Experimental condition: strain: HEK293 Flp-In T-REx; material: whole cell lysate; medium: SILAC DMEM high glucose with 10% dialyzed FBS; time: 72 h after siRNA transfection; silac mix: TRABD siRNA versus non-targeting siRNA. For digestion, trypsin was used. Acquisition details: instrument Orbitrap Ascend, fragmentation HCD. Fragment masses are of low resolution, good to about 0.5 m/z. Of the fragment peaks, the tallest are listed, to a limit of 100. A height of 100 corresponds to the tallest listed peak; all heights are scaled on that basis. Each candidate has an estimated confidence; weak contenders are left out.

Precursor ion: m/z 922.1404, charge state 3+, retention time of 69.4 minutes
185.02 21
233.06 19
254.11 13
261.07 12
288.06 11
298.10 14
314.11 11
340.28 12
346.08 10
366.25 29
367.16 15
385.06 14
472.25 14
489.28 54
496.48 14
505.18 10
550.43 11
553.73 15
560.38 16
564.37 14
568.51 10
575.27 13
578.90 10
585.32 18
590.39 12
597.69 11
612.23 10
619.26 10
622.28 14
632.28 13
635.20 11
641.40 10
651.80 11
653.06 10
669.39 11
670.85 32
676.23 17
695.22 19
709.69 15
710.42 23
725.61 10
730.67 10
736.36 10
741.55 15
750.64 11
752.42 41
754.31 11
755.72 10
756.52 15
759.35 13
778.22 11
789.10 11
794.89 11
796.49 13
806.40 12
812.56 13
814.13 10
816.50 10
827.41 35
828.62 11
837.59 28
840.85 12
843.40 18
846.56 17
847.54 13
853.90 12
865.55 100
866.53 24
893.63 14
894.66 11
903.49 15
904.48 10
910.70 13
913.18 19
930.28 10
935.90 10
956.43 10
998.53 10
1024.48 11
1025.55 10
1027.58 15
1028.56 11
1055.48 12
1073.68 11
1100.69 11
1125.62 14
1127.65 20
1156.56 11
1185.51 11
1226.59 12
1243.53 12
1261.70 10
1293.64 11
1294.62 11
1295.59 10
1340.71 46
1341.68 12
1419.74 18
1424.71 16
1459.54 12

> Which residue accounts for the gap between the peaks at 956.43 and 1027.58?
The separation is 71.15, consistent with alanine (A) at residue mass 71.04.

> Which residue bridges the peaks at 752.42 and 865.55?
The interval measures 113.13 and matches leucine or isoleucine (L/I), residue mass 113.08.

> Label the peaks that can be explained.
| m/z | ion |
|---|---|
| 254.11 | y2 |
| 669.39 | y6 |
| 756.52 | y7 |
| 827.41 | y8 |
| 956.43 | y9 |
| 1027.58 | y10 |
| 1156.56 | y11 |
| 1243.53 | y12 |
| 1340.71 | y13 |
| 670.85 | y13++ |
| 564.37 | b5 |
| 752.42 | b7 |
| 865.55 | b8 |
| 1125.62 | b10 |
| 1424.71 | b13 |
| 1226.59 | y12-NH3 |
| 866.53 | b8 isotope |
| 1028.56 | y10 isotope |
| 1341.68 | y13 isotope |

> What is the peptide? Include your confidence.
HLLSLMGIPYLDAPSEAEASC(cam)AALVK(+8) (confidence 0.99)

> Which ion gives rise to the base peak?
The peak at m/z 865.55 belongs to b8, i.e. the first 8 residues (HLLSLMGI), charge 1+.

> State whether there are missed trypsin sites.
Missed cleavages: none.

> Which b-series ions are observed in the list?
b5, b7, b8, b10 and b13.

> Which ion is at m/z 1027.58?
At m/z 1027.58: y10, corresponding to the last 10 residues (AEASCAALVK), charge 1+.